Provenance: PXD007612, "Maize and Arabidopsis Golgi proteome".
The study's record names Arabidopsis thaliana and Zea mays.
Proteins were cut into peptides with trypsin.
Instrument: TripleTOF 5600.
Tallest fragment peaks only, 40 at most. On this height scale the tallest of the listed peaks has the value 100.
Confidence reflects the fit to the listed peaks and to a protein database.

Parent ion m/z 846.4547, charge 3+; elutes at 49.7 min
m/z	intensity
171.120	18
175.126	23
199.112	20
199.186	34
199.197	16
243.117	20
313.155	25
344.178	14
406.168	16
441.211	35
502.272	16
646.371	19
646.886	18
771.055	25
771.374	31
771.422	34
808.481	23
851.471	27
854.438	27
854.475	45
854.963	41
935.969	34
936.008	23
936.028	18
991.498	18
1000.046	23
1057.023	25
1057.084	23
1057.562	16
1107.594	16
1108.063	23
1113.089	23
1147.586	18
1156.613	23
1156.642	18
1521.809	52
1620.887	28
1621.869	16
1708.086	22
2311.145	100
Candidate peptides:
  ILPTNQYSVTEYFLPIRPTER - 0.99
Formula: C117H181N29O34
Mass error: +3.8 ppm
Matched intensity: 63%
Bond coverage: 12 of 20
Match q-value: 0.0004
Neutral mass: 2536.342 Da
Fragment annotation: 175.126 y1 +R, 502.272 y4 +PTE, 771.422 y6 +IR, 646.371 y10++, 1521.809 y12 +TE, 1620.887 y13 +V, 854.475 y14++ +S, 936.008 y15++ +Y, 1000.046 y16++ +Q, 1057.023 y17++ +N, 1107.594 y18++ +T, 2311.145 y19 +P, 243.117 y4-NH3++, 851.471 y7-NH3, 991.498 y16-NH3++, 1147.586 y19-NH3++, 199.186 a2, 199.112 int. PT, 313.155 int. PTN, 441.211 int. PTNQ, 854.963 y14++ 13C, 1621.869 y13 13C